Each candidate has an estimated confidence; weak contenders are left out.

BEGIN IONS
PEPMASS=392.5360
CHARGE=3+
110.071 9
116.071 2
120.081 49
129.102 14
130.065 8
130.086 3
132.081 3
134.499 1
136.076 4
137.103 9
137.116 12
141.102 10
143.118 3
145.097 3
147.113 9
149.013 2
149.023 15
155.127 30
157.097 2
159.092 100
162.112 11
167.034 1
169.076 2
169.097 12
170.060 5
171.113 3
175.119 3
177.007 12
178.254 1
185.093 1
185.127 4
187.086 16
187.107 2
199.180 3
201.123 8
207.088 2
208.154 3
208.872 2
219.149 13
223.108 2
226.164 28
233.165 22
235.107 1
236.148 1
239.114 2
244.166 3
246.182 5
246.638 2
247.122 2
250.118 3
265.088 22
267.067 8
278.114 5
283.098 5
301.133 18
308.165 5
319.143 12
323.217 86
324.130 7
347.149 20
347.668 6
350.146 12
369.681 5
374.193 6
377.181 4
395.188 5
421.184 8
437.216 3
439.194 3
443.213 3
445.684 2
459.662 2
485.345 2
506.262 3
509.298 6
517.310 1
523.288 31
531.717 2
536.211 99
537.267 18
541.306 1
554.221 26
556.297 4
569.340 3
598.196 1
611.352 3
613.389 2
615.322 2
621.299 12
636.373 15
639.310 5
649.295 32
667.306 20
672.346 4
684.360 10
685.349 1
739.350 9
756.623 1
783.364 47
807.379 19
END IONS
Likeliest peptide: ETHADLWPAK(+8)
Match confidence: 99%
Molecular formula: C47[13C]6H78N12[15N]2O16 | Monoisotopic mass: 1174.5862 Da | Cleavages seen: 6 of 9 | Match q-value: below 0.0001 | Source protein: Coatomer subunit beta' (COPB2, P35606) | Residues: 813-822 | Species: Homo sapiens | Precursor neutral mass: 1174.586 Da | Order not fixed by the main ion series: E1-A4
Marked peaks: imm(H) = 110.071, y1-H2O = 137.116, PA-CO internal = 141.102, y1 = 155.127, imm(W) = 159.092, y3++ = 162.112, PA internal = 169.097, y2-H2O = 208.154, y2 = 226.164, TH internal = 239.114, y4-NH3++ = 246.638, y3 = 323.217, HAD internal = 324.130, b3-H2O = 350.146, b4-H2O = 421.184, HADL internal = 437.216, b4 = 439.194, y4 = 509.298, b5-H2O = 536.211, b5 = 554.221, a6 = 639.310, b6-H2O = 649.295, b6 = 667.306

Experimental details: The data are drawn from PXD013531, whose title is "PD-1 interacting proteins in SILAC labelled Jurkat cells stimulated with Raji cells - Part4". The sample was prepared from Homo sapiens. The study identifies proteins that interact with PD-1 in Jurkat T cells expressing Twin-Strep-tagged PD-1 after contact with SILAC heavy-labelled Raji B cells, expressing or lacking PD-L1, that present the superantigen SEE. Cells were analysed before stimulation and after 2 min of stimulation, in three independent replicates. Experimental condition: strain: Jurkat T cells with heavy-labelled Raji B cells; material: PD-1-OST affinity-purified complexes from cell lysate; extract: Strep-Tactin affinity purification. Protein digestion was performed with trypsin. Spectra were acquired on Orbitrap Fusion Lumos. Fragment m/z values are singly charged equivalents where a charge could be assigned, and as recorded otherwise.